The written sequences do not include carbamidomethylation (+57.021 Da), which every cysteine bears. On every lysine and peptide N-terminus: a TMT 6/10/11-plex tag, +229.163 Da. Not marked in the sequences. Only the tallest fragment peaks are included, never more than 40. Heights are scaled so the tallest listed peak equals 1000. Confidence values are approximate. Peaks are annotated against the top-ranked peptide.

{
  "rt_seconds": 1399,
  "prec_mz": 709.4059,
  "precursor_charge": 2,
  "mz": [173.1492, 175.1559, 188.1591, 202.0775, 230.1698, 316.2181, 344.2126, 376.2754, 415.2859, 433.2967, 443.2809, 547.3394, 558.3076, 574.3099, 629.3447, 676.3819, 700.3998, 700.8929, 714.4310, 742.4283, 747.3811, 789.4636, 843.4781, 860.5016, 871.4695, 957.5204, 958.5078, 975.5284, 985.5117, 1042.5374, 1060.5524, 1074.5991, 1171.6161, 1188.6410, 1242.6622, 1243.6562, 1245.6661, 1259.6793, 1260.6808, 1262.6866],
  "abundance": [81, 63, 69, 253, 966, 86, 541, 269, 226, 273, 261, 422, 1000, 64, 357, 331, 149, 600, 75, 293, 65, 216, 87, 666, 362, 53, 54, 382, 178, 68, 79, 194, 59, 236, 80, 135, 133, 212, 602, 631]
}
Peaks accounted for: 230.1698 tag ion | 316.2181 a1 | 344.2126 b1 | 376.2754 y1 | 415.2859 a2 | 433.2967 y2 | 443.2809 b2 | 547.3394 y3 | 558.3076 b3 | 629.3447 b4 | 676.3819 y4 | 700.3998 prec-H2O++ | 700.8929 prec-NH3++ | 714.4310 a5 | 742.4283 b5 | 789.4636 y5 | 843.4781 y6-NH3 | 860.5016 y6 | 871.4695 b6 | 957.5204 y7-H2O | 958.5078 y7-NH3 | 975.5284 y7 | 985.5117 b7 | 1042.5374 b8 | 1074.5991 y8
Top hit: NVDALENGK
Conf.: very high
Other candidates: nothing close
Bond coverage: 8 of 8
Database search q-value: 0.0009
Precursor neutral mass: 1416.797 Da
Residues the ladder does not order: none

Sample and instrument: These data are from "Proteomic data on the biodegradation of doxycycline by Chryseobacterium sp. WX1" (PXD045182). Taxonomy: Chryseobacterium sp. P567. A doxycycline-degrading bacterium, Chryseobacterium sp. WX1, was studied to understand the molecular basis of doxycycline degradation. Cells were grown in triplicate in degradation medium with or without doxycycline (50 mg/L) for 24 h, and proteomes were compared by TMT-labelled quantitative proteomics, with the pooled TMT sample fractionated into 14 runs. Conditions of this sample: strain: WX1; material: cells; time: 24 h; medium: doxycycline degradation medium. The sample was digested using trypsin. Spectra were recorded on Orbitrap Exploris 480 using HCD fragmentation.